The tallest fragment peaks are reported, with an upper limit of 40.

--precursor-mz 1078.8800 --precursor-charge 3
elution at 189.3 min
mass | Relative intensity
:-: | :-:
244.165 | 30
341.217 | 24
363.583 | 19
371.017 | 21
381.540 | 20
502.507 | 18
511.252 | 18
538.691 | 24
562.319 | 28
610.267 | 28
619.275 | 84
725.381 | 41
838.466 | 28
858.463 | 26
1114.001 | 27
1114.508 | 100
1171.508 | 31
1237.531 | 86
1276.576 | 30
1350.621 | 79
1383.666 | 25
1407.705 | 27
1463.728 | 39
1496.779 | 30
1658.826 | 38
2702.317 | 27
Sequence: [+42.0106]-SLNTSHTPDGQGILIYNGEMILLYTTNVK
Reliability: 90%
Alternatives: n/a
Modifications: acetylation on the N-terminus; Error: -3.0 ppm; Explained intensity: 51%; Bonds covered: 8 of 28; Observed mass: 3233.618 Da; Residues the ladder does not order: S1-L2, N3-G12, Y16-L22, T25-K29
Assignments:
  562.32 y5
  725.38 y6 +Y
  838.47 y7 +L
  1658.83 y14
  1496.78 y27^2+
  1237.53 b12
  619.28 b12^2+
  1350.62 b13 +I
  1463.73 b14 +L
  610.27 b12-18^2+

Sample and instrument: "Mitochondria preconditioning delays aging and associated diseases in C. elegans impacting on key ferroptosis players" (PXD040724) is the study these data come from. The material is from Caenorhabditis elegans. The study asks whether mild iron depletion, through frataxin silencing or the iron chelator bipyridine, protects C. elegans against hypoxia-, age- and proteotoxicity-induced neuromuscular decline, possibly by counteracting ferroptosis. Proteomics of worm lysates was used to examine the mechanism. About 4000 worms per sample lysed with a TissueLyser II, in-solution tryptic digestion, micro-SPE clean-up, LC-MS/MS on a Q Exactive. Sample details: material: whole worms; extract: tryptic digest of worm lysate. Peptides were produced with trypsin as the protease. Instrument for these spectra: Q Exactive.